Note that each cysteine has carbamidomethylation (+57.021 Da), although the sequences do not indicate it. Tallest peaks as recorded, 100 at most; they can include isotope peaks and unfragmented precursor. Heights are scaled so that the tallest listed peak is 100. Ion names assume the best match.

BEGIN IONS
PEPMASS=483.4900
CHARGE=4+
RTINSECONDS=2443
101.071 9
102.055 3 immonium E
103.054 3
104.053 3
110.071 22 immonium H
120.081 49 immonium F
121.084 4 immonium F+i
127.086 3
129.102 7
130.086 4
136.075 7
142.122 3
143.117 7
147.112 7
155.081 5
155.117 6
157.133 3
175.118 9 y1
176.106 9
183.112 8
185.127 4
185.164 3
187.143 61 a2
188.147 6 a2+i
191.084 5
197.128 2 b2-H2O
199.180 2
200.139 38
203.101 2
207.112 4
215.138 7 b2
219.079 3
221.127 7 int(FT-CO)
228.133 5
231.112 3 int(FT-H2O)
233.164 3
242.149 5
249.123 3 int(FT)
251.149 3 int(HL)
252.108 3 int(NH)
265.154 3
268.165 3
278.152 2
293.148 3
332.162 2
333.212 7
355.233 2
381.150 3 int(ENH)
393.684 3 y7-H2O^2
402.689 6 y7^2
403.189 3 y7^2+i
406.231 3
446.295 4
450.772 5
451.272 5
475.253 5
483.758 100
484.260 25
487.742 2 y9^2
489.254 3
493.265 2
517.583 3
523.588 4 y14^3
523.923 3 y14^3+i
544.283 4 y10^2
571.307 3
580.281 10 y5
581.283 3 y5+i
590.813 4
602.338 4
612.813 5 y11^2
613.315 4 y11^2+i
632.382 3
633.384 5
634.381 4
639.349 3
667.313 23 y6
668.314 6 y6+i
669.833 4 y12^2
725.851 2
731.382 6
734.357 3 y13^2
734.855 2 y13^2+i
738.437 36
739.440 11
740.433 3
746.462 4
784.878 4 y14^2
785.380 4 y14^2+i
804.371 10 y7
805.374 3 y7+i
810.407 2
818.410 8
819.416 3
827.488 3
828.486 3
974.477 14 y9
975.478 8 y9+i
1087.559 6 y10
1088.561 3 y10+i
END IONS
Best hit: TLFTENHLGLHSGNFSR with an M+1 precursor
Conf.: fairly high, 85%
Lower-ranked matches: none in contention
PTMs: none; Elemental formula: C85H128N26O26; Calculated mass: 1928.9493 Da; Share of listed intensity explained: 42%; Backbone bonds with an ion: 11 of 16; Source protein: Protein FAM83D (FAM83D, Q9H4H8); Organism: Homo sapiens; Observed mass: 1929.931 Da (M+1 peak)

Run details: The sample under study is from Homo sapiens. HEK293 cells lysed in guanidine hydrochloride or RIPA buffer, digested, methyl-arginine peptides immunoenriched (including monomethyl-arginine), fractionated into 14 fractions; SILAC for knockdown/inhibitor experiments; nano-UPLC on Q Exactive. The sample: strain: HEK293; material: cells; extract: total proteome; method: SILAC labelling; fraction: 11. The proteins were cleaved with trypsin. Ions fragmented via HCD.